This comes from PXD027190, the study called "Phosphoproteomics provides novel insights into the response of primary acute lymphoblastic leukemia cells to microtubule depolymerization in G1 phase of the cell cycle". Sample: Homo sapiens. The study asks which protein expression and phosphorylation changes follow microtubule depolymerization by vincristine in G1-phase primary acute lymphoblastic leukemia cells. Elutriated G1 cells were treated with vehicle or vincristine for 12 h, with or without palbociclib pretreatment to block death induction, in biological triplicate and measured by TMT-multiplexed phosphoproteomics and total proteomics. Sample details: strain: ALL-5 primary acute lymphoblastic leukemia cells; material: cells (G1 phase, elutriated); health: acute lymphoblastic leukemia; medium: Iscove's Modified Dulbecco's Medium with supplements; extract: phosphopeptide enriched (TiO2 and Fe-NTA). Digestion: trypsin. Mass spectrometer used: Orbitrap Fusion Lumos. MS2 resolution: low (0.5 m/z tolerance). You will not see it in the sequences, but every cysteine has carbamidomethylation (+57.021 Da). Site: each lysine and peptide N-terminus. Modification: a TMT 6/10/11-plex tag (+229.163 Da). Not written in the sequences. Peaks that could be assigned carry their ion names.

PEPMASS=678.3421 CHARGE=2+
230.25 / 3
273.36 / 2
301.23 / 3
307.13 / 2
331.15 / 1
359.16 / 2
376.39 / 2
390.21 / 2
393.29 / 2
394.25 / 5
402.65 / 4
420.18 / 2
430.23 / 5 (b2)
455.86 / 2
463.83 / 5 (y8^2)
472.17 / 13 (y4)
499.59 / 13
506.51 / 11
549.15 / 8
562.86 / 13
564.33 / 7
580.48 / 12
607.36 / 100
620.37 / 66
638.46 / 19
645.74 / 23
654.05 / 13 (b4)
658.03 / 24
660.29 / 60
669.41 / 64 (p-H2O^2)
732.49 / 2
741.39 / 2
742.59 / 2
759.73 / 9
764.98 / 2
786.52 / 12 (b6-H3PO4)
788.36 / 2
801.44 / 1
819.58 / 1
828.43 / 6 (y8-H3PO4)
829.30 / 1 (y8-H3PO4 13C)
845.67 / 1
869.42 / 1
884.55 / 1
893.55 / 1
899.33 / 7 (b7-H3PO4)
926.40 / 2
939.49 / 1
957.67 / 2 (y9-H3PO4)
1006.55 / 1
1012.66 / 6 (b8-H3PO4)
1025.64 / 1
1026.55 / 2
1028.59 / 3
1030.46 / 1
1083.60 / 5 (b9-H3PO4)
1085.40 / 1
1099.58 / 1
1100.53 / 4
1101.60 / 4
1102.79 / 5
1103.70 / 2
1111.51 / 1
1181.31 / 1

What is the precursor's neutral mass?
First m/z − 1.00728, then × 2: 1354.670 Da.

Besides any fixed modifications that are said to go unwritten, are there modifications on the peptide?
Yes, phosphorylation on S3.

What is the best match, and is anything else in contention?
AES[Phospho]GTELLAR
Assignment confidence: high, 90%
Alternatives: AESGT[Phospho]ELLAR (very low, 5%)
Positional isomers that this scan does not fully resolve.